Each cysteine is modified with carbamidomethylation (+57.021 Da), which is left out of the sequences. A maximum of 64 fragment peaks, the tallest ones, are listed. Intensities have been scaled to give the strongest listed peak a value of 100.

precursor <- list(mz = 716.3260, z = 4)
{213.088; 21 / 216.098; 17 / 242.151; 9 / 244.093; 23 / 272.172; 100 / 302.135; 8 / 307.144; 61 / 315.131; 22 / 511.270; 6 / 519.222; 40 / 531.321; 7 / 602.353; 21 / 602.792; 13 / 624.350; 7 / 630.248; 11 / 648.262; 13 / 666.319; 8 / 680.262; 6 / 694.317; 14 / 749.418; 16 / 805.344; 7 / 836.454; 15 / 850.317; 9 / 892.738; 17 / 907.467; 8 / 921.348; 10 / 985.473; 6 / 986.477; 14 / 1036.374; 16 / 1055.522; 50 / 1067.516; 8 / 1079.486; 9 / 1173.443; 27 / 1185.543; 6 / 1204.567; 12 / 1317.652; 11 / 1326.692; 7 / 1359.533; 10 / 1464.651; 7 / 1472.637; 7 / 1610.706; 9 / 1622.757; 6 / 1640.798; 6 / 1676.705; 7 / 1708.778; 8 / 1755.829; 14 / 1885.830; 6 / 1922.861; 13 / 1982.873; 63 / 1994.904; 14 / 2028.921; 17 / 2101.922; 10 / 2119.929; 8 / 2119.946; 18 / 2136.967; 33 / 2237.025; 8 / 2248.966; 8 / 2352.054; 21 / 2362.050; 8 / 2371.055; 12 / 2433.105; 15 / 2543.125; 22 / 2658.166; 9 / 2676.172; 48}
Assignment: SVDQALEHPYLHIWHDASDEPDCK (confidence 0.99)
Modified residues: only the fixed ones
Backbone bonds with an ion: 18 of 23
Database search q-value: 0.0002
Organism: Verticillium dahliae
Neutral mass: 2861.275 Da
Marked peaks: y16+ (1982.873), y2+ (307.144), y22+ (2676.172), y4+ (519.222), y10+ (1173.443), internal-DQ (244.093), internal-DQA (315.131), y21-H2O+ (2543.125), internal-PD (213.088), internal-DQ-CO (216.098), y22+++ (892.738), y9+ (1036.374), y20+ (2433.105), y5+ (648.262), y5-H2O+ (630.248), y17-H2O+ (2101.922), y8+ (921.348), y11+ (1359.533), y22-H2O+ (2658.166), y7+ (850.317), y18+ (2248.966), y17+ (2119.929), b3+ (302.135), y19+ (2362.050), y12+ (1472.637), y13++ (805.344), internal-PYLHI (624.350), y11++ (680.262), y15+ (1885.830)

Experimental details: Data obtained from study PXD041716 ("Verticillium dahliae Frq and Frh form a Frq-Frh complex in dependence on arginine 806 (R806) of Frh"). The sample derives from Verticillium dahliae JR2. Sample details: strain: JR2; material: mycelium; medium: simulated xylem medium; time: 2 days; extract: GFP pull-down eluate. Digestion enzyme: trypsin. The measurements were made on Q Exactive HF. Charge deconvolution was applied to those fragments whose charge was readable.